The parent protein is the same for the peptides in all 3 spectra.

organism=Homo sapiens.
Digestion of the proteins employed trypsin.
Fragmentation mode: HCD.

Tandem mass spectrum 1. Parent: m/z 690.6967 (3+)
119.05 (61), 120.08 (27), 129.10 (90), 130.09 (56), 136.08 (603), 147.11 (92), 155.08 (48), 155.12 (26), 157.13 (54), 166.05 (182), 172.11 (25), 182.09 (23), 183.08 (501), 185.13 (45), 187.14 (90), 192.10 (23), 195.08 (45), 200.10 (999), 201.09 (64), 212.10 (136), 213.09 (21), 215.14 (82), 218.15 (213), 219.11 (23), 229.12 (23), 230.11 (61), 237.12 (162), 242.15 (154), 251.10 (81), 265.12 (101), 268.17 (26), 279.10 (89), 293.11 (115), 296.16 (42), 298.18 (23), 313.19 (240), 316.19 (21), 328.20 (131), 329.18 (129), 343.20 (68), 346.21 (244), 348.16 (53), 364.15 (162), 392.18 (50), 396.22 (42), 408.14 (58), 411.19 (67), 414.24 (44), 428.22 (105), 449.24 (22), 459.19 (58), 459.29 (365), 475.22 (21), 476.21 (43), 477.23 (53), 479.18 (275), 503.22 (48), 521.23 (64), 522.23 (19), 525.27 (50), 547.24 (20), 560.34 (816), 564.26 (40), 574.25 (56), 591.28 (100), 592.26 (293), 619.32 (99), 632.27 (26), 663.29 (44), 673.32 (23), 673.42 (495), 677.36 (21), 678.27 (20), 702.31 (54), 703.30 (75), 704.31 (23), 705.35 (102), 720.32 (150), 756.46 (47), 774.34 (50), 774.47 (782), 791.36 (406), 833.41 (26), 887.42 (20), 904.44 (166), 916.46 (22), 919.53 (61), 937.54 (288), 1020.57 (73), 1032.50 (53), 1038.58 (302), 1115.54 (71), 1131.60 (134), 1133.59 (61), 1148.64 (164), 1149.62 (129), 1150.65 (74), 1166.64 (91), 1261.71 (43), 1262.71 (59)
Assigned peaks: y1-H2O = 129.10; y1-NH3 = 130.09; Y immonium = 136.08; y1 = 147.11; int(AI-CO) = 157.13; a2 = 172.11; b2-H2O = 182.09; b2-NH3 = 183.08; int(AI) = 185.13; int(TL-CO) = 187.14; b2 = 200.10; int(EA) = 201.09; int(QT-H2O) = 212.10; int(TL) = 215.14; y2 = 218.15; int(LD) = 229.12; int(QT) = 230.11; int(TY-CO) = 237.12; int(QL) = 242.15; int(DY-CO) = 251.10; int(TY) = 265.12; int(DY) = 279.10; int(YE) = 293.11; b3-NH3 = 296.16; int(TLT-H2O) = 298.18; b3 = 313.19; int(TLT) = 316.19; y3-H2O = 328.20; y3-NH3 = 329.18; int(IQT) = 343.20; y3 = 346.21; int(YEA) = 364.15; int(LDY) = 392.18; int(DYE) = 408.14; b4-NH3 = 411.19; int(AIQT) = 414.24; b4 = 428.22; y4 = 459.29; int(YEAI) = 477.23; int(DYEA) = 479.18; int(LDYE) = 521.23; y5 = 560.34; b5-NH3 = 574.25; b5 = 591.28; y6 = 673.42; b6-H2O = 702.31; b6-NH3 = 703.30; b6 = 720.32; y7-H2O = 756.46; y7 = 774.47; b7 = 791.36; b8-NH3 = 887.42; b8 = 904.44; y8-H2O = 919.53; y8 = 937.54; y9-H2O = 1020.57; b9 = 1032.50; y9 = 1038.58; b10-H2O = 1115.54; y10-H2O = 1148.64; y10-NH3 = 1149.62; y10 = 1166.64; y11-H2O = 1261.71; y11-NH3 = 1262.71
Best match: AQLDYEAIQTYTLTIQAK
Estimated probability: 99%

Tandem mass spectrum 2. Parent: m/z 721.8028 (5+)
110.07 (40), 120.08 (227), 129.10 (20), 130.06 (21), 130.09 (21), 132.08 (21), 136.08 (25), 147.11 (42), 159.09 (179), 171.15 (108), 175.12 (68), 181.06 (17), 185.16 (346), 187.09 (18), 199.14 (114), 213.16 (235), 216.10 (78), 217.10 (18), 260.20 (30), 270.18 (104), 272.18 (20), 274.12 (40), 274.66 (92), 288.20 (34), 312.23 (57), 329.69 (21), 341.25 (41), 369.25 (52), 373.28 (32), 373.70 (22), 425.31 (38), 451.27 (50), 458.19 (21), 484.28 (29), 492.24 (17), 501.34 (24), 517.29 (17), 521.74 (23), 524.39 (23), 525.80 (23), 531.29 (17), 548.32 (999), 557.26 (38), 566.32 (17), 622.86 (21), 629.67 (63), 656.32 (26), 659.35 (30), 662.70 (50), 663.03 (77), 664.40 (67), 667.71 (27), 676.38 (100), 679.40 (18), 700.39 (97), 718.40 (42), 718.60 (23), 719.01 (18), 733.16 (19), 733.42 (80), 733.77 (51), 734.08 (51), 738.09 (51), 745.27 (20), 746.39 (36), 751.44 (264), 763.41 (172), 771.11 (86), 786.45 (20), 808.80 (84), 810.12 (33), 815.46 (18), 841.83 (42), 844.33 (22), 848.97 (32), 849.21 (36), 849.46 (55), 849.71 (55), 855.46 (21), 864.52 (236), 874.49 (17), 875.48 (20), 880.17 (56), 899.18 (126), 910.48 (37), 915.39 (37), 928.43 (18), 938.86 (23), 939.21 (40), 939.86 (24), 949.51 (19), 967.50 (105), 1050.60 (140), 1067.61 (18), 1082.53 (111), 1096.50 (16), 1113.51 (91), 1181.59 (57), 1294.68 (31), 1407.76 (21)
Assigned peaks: H immonium = 110.07; F immonium = 120.08; Y immonium = 136.08; int(VV-CO) = 171.15; y1 = 175.12; a2 = 185.16; int(VV) = 199.14; b2 = 213.16; int(SQ) = 216.10; y4++ = 274.66; y2 = 288.20; b3 = 312.23; int(LVK) = 341.25; y6-NH3++ = 373.70; b4 = 425.31; y3 = 451.27; b5 = 524.39; y4-NH3 = 531.29; y4 = 548.32; y5-NH3 = 659.35; y5 = 676.38; b20+++ = 700.39; parent-NH3^5 = 718.40; parent-NH3^5 iso1 = 718.60; b21+++ = 733.42; y6-NH3 = 746.39; y6 = 763.41; b22+++ = 771.11; b23+++ = 808.80; b24+++ = 841.83; b8-NH3 = 864.52; b17++ = 874.49; b25+++ = 880.17; b26+++ = 899.18; y7 = 910.48; y8 = 967.50; b10 = 1067.61; y9 = 1082.53; y10 = 1181.59; y11 = 1294.68; y12 = 1407.76
Best match: LVVLVKDNGEPPRSATATLHVLLVDGFSQPYLR
Estimated probability: 99%

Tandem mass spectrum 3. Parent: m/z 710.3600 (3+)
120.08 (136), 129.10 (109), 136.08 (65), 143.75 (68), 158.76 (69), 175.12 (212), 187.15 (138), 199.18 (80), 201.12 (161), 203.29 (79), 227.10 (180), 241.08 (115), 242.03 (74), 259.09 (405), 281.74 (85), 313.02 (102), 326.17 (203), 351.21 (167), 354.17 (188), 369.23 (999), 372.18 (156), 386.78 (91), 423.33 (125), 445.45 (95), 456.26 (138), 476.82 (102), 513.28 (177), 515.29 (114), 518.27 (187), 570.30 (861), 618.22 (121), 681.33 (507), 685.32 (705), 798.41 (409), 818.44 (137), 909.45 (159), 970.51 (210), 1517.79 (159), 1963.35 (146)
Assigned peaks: F immonium = 120.08; y1 = 175.12; int(SL) = 201.12; int(PE) = 227.10; b2-H2O = 241.08; b2 = 259.09; y3-H2O = 351.21; b3-H2O = 354.17; y3 = 369.23; b3 = 372.18; y4 = 456.26; y5 = 513.28; y6 = 570.30; y7 = 685.32; y8 = 798.41; y10 = 970.51
Best match: EEIPEFSLTLTALDGGSPPR
Estimated probability: 99%

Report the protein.
Protocadherin beta-7 (PCDHB7, Q9Y5E2).

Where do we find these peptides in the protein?
EEIPEFSLTLTALDGGSPPR (203-222), AQLDYEAIQTYTLTIQAK (305-322), LVVLVKDNGEPPRSATATLHVLLVDGFSQPYLR (640-672).

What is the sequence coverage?
71 of 793 residues covered (9%).